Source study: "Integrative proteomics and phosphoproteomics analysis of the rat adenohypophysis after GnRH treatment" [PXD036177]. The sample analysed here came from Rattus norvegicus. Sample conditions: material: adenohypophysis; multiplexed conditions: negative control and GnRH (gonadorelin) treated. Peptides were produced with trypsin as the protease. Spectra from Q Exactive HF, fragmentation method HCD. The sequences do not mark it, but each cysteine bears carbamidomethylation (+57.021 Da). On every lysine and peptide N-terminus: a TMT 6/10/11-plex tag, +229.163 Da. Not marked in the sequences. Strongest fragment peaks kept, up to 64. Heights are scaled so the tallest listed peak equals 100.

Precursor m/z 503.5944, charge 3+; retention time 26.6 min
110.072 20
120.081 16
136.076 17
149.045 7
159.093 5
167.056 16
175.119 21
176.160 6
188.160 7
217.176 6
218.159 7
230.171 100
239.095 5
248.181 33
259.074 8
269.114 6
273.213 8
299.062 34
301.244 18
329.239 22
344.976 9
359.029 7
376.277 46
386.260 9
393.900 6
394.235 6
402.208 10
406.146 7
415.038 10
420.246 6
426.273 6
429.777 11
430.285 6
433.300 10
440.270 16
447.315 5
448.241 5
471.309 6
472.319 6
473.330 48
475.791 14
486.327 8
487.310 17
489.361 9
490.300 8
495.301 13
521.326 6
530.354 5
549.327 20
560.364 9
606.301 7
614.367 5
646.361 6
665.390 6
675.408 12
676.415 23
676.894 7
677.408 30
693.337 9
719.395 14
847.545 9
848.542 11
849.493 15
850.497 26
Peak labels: 175.119 y(1); 402.208 y(4); 606.301 y(6); 693.337 y(7); 329.239 b(1); 386.260 b(2); 549.327 b(3); 719.395 b(5); 301.244 a(1); 521.326 a(3); 120.081 F immonium; 136.076 Y immonium; 230.171 tag ion
Assignment: VGYP[Oxidation]GPSGFP[Oxidation]GGR
Posterior probability: 0.75
Neutral mass: 1507.761 Da